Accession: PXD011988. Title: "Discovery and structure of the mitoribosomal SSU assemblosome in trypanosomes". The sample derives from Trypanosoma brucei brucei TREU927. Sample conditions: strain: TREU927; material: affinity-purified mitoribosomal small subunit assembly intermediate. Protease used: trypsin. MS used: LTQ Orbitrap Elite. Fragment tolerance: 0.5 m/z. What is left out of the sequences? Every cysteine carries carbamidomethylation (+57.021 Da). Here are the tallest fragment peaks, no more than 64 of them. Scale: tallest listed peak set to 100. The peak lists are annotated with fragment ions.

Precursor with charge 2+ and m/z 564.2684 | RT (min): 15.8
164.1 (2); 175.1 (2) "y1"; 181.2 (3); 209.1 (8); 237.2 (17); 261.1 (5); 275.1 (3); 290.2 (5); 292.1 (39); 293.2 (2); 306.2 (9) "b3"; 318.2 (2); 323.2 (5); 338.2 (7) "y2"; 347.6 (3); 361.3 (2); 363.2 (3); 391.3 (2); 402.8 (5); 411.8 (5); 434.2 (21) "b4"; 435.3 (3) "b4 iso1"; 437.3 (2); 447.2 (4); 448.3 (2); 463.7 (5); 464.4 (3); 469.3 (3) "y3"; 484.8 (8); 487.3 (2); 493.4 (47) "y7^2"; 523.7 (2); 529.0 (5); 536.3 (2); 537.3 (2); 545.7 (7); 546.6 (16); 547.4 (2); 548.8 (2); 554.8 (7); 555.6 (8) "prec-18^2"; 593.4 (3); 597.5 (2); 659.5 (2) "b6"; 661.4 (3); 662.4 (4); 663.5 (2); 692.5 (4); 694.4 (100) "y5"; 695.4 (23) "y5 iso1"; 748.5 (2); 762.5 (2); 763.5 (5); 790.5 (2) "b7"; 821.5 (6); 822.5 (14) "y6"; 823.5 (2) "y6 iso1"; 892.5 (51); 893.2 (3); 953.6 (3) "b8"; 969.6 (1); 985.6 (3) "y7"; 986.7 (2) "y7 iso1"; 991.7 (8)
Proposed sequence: AAYQPQMYR
ID confidence: near certain, 99%
Other possibilities: none
Molecular formula: C50H74N14O14S
Calculated mass: 1126.5230 Da
Cleavages seen: 6 of 8
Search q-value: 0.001
Protein: pyruvate dehydrogenase (acetyl-transferring) (Tb10.389.0890, Q388X3)
Location: 227-235
Species: Trypanosoma brucei
Precursor neutral mass: 1126.522 Da